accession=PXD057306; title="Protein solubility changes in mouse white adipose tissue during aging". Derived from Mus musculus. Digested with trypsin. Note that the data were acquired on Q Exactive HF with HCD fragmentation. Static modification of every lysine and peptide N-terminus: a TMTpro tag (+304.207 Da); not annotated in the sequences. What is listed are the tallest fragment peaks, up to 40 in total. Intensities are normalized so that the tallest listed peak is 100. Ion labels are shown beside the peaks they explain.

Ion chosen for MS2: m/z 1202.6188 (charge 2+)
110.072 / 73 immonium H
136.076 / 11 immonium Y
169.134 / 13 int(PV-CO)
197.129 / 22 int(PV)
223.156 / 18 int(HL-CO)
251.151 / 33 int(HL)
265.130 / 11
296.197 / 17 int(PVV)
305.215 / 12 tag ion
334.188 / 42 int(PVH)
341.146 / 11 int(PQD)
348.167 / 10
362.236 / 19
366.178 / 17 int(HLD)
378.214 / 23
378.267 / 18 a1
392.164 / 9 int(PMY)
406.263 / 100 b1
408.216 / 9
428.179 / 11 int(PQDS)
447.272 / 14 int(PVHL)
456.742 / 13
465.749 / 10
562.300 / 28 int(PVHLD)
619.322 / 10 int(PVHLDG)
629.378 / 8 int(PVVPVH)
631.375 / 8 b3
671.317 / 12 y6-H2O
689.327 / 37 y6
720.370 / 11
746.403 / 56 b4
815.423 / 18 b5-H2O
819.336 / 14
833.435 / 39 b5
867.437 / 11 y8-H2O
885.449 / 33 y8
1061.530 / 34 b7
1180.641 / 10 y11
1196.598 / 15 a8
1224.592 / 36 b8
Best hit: TPQDSPMYPVVPVHLDGTF (good)
Formula: C104[13C]7H167N23[15N]2O32S | Error: +5.2 ppm | Explained intensity: 87% | Cleavages seen: 8 of 18 | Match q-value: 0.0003 | Measured neutral mass: 2403.223 Da | Residues the ladder does not order: P2-Q3, P6-M7, P9-V11, P12-V13, H14-F19